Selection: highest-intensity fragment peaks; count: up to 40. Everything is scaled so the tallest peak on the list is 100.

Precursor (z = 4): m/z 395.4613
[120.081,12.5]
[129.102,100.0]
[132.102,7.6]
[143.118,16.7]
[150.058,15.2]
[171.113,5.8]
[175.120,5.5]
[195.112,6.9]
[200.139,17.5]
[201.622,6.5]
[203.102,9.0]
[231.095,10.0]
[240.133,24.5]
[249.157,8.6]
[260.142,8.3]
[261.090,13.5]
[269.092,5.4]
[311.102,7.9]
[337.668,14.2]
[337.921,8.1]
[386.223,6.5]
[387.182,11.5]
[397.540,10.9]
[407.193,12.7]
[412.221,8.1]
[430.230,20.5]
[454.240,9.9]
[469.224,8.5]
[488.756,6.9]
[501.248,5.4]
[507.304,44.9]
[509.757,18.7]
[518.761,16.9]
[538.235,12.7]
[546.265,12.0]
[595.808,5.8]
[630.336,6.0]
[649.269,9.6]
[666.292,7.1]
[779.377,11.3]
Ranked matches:
* AKTEIEKLQMKEM - very strong
Modified residues: none
Elemental formula: C67H119N17O22S2
Theoretical neutral mass: 1577.8157 Da
Explained intensity: 32%
Cleavages seen: 9 of 12
Order not shown by the fragments: A1-K2, T3-E4, K11-E12
Assigned peaks: 150.058 [y_1], 407.193 [y_3], 538.235 [y_4], 666.292 [y_5], 779.377 [y_6], 454.240 [y_7 2+], 518.761 [y_8 2+], 200.139 [b_2], 430.230 [b_4], 261.090 [y_2-H2O], 649.269 [y_5-NH3], 509.757 [y_8-H2O 2+], 412.221 [b_4-H2O]

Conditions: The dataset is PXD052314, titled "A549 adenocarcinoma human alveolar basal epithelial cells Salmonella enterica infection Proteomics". Organisms in this study: Escherichia coli and Homo sapiens. The study asks whether proteasome-derived peptides act as antimicrobial defense peptides and how proteasome composition changes during bacterial infection. A549 lung epithelial cells were infected with Salmonella enterica for 1 or 4 hours in triplicate and analysed by whole-cell shotgun proteomics, peptidomics of proteasome-derived peptides (MAPP) and proteasome pull-down proteomics. Experimental condition: strain: A549; material: cells. No protease was used to prepare these peptides. Note that the data were acquired on Orbitrap Exploris 480 with HCD fragmentation.